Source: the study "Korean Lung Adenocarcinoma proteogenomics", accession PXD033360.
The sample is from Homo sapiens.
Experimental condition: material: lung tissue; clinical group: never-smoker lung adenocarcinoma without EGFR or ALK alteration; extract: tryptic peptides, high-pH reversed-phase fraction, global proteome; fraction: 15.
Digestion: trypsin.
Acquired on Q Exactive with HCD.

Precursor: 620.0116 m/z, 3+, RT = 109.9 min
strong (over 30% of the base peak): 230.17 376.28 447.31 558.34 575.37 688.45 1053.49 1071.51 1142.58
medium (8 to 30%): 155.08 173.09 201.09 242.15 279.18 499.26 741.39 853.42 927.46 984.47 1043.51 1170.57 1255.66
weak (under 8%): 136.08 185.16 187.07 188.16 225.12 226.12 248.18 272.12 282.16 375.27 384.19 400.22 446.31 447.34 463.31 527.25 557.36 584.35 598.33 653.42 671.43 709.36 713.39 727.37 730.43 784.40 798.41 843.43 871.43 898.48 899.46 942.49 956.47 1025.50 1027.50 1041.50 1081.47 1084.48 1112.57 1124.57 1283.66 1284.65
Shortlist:
- AEAARIEGEGSVLQAK[+229.1629], probability 0.99
PTMs: a TMT 6/10/11-plex tag on K16 | Share of listed intensity explained: 84% | Taxon: Homo sapiens | Order not shown by the fragments: A1-E2, A4-R5, I6-E7
Labelled peaks: a2 at 173.09, internal EG at 187.07, b2 at 201.09, whole tag at 230.17, internal LQ at 242.15, b3 at 272.12, y1 at 376.28, y2 at 447.31, b5 at 499.26, b11-H2O^2 at 527.25, y3-H2O at 557.36, y3-NH3 at 558.34, y3 at 575.37, y4-NH3 at 671.43, y4 at 688.45, a7 at 713.39, b7 at 741.39, b8 at 798.41, a9 at 899.46, b9 at 927.46, b10 at 984.47, a11 at 1043.51, b11-H2O at 1053.49, b11 at 1071.51, a12 at 1142.58, b12 at 1170.57, a13 at 1255.66, b13 at 1283.66, b13 13C at 1284.65